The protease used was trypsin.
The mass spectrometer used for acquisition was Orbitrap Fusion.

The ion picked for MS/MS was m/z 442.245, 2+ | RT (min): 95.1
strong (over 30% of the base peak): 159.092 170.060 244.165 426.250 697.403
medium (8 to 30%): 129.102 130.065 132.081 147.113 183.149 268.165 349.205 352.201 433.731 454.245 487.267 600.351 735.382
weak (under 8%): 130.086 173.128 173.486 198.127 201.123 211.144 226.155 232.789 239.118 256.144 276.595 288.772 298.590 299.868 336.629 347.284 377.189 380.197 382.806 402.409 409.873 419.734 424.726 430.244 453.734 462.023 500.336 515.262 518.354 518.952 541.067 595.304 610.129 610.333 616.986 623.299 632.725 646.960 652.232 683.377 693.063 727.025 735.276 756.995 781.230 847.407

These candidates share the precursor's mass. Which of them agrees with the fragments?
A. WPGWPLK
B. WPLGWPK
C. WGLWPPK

Answer: B (WPLGWPK). Matched ions (b and y): 4 for A, 8 for B and 4 for C.

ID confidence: very high, 99%
Fragment assignments:
y1-H2O+: 129.10
y1-NH3+: 130.09
y1+: 147.11
Imm-W: 159.09
int. PL-CO: 183.15
int. PL: 211.14
y2-H2O+: 226.16
y2+: 244.17
a2+: 256.14
int. PLG: 268.17
y6++: 349.21
a4+: 426.25
y3+: 430.24
precursor-NH3++: 433.73
b4+: 454.25
y4+: 487.27
y5+: 600.35
y6+: 697.40